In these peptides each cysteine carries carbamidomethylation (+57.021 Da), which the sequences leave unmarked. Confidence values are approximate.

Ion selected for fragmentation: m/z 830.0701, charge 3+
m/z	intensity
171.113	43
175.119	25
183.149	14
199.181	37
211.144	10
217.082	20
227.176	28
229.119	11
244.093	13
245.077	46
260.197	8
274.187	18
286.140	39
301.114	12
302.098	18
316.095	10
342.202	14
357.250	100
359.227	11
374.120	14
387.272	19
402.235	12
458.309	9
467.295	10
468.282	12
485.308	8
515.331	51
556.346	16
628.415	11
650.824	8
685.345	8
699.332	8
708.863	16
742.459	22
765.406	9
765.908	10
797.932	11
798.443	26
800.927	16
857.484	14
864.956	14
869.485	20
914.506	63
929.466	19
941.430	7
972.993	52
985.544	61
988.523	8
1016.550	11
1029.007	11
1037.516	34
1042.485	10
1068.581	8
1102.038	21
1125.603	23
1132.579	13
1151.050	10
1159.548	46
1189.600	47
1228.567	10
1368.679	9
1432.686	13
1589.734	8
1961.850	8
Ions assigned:
- y2, 260.197
- y3, 357.250
- y4, 485.308
- y5, 556.346
- y7, 798.443
- y8, 869.485
- y9, 1016.550
- y12++, 708.863
- y13++, 765.406
- y14++, 800.927
- y15++, 864.956
- y17++, 972.993
- y18++, 1037.516
- y19++, 1102.038
- y20++, 1159.548
- b2, 171.113
- b3, 286.140
- y4-H2O, 467.295
- y4-NH3, 468.282
- y18-NH3++, 1029.007
- PL-CO internal, 183.149
- PL internal, 211.144
- ES internal, 217.082
- LD internal, 229.119
- DE internal, 245.077
- DEE internal, 374.120
- y13++ isotope, 765.908
Potential peptides: {"GLDEESEQALRDEFANQAQPLK": "99%"}
Monoisotopic mass: 2487.1878 Da | Error: +0.3 ppm | Backbone bonds with an ion: 15 of 21 | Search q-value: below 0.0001 | Protein: Tetratricopeptide repeat protein (MXAN_4870, Q1D2U5) | Residues: 1065-1086 | Taxon: Myxococcus xanthus | Precursor neutral mass: 2487.188 Da | Residues whose order the peaks leave open: G1-L2, S6-E7, R11-E13, N16-Q17, L21-K22
Likely interfering peptide: LLDQGM(ox)AGDNIGALVR (2+), giving y1 175.119, b2 227.176, y2 274.187, b3 342.202, y3 387.272, y4 458.309, y5 515.331, y6 628.415, y7 742.459, y8 857.484, y9 914.506, y10 985.544, y11 1132.579, y12 1189.600, y14 1432.686

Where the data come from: Species of origin: Myxococcus xanthus DK 1622. Sample conditions: strain: DK1622 derivative. The protease used was trypsin. Instrument = Q Exactive.